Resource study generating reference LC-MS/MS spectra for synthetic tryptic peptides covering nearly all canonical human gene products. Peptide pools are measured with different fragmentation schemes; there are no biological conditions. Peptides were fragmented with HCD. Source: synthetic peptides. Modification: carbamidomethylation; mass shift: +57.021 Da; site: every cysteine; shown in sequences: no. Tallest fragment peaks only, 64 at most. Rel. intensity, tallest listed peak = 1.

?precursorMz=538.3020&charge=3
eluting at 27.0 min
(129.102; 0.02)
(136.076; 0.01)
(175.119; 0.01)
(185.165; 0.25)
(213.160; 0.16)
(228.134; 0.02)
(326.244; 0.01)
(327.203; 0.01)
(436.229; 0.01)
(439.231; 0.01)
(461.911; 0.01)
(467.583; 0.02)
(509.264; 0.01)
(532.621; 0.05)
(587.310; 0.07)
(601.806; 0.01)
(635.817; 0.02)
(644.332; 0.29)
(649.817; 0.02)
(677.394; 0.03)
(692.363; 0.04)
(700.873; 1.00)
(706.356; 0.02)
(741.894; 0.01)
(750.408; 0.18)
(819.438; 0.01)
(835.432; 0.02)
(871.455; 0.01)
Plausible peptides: {"IVINVGGVRHETYR": 0.99}
PTMs: none; Intensity explained: 91%
Interpreted peaks:
(129.102; 0.02) unknown
(136.076; 0.01) immonium Y
(175.119; 0.01) y_1
(185.165; 0.25) a_2
(213.160; 0.16) b_2
(228.134; 0.02) IN internal
(326.244; 0.01) b_3
(327.203; 0.01) VIN internal
(436.229; 0.01) unknown
(439.231; 0.01) y_3
(461.911; 0.01) unknown
(467.583; 0.02) y_12^3
(509.264; 0.01) y_8^2
(532.621; 0.05) unknown
(587.310; 0.07) y_10^2
(601.806; 0.01) unknown
(635.817; 0.02) y_11-NH3^2
(644.332; 0.29) y_11^2
(649.817; 0.02) unknown
(677.394; 0.03) unknown
(692.363; 0.04) y_12-NH3^2
(700.873; 1.00) y_12^2
(706.356; 0.02) unknown
(741.894; 0.01) y_13-NH3^2
(750.408; 0.18) y_13^2
(819.438; 0.01) unknown
(835.432; 0.02) unknown
(871.455; 0.01) unknown